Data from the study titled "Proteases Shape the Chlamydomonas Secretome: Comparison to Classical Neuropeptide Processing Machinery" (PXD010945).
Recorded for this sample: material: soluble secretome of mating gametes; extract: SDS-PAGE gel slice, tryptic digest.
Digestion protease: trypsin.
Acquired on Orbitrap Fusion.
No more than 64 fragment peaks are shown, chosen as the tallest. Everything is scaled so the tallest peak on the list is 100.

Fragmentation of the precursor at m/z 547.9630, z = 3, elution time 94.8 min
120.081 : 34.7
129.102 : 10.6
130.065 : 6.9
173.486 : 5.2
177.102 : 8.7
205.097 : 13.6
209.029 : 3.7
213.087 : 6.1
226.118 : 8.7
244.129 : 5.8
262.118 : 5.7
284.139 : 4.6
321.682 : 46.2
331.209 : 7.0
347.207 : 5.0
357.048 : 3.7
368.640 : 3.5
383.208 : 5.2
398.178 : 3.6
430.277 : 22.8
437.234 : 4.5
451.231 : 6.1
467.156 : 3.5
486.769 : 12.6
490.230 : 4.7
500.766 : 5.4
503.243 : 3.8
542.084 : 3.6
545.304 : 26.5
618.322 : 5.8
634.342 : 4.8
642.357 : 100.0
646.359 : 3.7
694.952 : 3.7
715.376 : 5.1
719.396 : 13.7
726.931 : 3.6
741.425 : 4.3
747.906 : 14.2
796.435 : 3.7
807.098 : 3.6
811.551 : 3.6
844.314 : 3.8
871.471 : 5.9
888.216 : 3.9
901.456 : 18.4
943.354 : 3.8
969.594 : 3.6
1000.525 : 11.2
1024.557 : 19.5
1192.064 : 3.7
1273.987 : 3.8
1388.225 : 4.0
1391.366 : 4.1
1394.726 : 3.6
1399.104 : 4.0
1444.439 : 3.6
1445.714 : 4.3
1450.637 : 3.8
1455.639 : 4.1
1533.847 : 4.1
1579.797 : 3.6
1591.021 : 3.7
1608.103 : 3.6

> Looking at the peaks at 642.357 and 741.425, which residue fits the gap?
A difference of 99.068 is observed; it matches valine (V), residue mass 99.068.

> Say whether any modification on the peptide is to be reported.
No modification to report.

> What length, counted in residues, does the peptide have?
Peptide length = 15 residues.

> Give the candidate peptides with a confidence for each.
1. FGGLDKPWVPDVVGR, 0.99

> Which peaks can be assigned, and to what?
120.081 = imm(F), 177.102 = a2+, 205.097 = b2+, 213.087 = int PD, 244.129 = int DK, 262.118 = b3+, 284.139 = int PW, 321.682 = y6++, 331.209 = y3+, 383.208 = int PWV, 430.277 = y4+, 451.231 = b8++, 490.230 = b5+, 500.766 = b9++, 545.304 = y5+, 618.322 = b6+, 634.342 = y11++, 642.357 = y6+, 715.376 = b7+, 719.396 = y13++, 741.425 = y7+, 747.906 = y14++, 901.456 = b8+, 1000.525 = b9+, 1024.557 = y9+

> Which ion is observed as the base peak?
What appears at m/z 642.357 is y6+, namely the last 6 residues (PDVVGR), charge 1+.